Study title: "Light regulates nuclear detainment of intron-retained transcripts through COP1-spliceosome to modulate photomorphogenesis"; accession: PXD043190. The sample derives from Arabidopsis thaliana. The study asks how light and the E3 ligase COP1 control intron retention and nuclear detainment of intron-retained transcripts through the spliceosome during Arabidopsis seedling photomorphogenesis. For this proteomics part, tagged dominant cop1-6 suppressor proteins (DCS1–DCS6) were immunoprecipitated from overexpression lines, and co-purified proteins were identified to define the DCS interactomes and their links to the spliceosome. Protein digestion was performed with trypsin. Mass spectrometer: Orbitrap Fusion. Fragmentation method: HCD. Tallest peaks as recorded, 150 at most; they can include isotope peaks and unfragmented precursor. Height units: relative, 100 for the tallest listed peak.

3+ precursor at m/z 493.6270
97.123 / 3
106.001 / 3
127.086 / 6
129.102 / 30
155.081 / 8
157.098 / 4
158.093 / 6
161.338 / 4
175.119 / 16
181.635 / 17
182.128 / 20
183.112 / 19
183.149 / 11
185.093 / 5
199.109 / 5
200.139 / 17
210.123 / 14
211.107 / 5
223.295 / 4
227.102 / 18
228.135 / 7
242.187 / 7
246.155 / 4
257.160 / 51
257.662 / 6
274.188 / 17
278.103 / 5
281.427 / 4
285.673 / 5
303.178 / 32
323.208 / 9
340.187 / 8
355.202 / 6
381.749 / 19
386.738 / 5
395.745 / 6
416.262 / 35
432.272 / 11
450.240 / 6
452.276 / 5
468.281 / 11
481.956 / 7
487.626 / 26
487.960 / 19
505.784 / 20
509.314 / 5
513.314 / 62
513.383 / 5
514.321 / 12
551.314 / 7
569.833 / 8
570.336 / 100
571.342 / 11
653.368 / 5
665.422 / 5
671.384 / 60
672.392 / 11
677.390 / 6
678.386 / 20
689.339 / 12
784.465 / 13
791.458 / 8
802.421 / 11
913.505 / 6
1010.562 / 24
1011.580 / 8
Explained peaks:
mz,ion
175.119,y1 +R
246.155,y2 +A
303.178,y3 +G
416.262,y4 +L
513.314,y5 +P
257.160,y5(2+)
570.336,y6 +G
285.673,y6(2+)
671.384,y7 +T
784.465,y8 +L
913.505,y9 +E
1010.562,y10 +P
505.784,y10(2+)
569.833,y11(2+) +K
228.135,b2 +QV
158.093,y1-17
653.368,y7-18
210.123,b2-18
211.107,b2-17
323.208,b3-18
677.390,b6-18
678.386,b6-17
791.458,b7-17
395.745,b7-18(2+)
200.139,a2
487.626,precursor-18(3+)
127.086,internal-GP-28
155.081,internal-GP
199.109,internal-PE-28
227.102,internal-PE
242.187,internal-IK
340.187,internal-PEL
468.281,internal-IKPE
257.662,y5(2+)+i
487.960,precursor-18(3+)+i
514.321,y5+i
571.342,y6+i
672.392,y7+i
Leading candidate: QVIKPELTGPLGAR
Match confidence: 99%
Mods: none | Molecular formula: C66H115N19O19 | Monoisotopic mass: 1477.8617 Da | Precursor mass error: -1.7 ppm | Intensity explained: 73% | Bonds covered: 12 of 13 | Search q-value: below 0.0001 | Order not shown by the fragments: Q1-V2